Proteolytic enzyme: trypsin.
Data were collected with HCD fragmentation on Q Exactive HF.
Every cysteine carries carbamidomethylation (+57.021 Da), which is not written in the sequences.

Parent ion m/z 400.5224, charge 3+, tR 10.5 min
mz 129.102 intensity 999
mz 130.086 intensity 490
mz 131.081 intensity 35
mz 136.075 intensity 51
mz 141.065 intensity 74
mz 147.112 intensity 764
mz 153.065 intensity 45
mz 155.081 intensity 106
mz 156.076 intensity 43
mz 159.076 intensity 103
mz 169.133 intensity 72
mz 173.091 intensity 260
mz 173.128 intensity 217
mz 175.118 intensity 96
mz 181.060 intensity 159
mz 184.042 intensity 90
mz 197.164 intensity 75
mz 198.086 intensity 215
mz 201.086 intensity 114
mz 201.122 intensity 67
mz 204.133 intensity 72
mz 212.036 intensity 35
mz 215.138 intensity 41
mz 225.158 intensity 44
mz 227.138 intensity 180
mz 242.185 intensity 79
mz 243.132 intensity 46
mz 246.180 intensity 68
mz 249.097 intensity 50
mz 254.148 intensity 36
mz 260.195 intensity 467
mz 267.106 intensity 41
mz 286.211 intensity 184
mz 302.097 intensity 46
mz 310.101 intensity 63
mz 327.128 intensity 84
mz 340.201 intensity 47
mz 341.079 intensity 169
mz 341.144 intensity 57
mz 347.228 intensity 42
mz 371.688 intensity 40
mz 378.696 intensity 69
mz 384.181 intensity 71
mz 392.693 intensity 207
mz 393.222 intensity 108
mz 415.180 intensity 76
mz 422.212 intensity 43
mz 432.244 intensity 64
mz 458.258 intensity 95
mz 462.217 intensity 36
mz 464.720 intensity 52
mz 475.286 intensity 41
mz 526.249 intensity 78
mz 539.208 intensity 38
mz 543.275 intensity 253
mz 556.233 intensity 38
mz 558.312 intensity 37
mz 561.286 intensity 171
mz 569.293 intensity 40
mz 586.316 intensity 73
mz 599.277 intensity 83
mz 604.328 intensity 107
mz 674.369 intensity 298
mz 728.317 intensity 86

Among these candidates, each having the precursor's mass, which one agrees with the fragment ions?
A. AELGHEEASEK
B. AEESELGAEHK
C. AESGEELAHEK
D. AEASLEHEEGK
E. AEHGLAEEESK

D. In terms of matched b and y ions, the counts are 3 for A, 2 for B, 2 for C, 7 for D and 3 for E.

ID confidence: 0.99
Peak annotations:
y1-H2O 129.102
y1-NH3 130.086
y1 147.112
a2 173.091
b2 201.086
y2 204.133
b4-H2O 341.144
y4 462.217
y8++ 464.720
y5 599.277
y6 728.317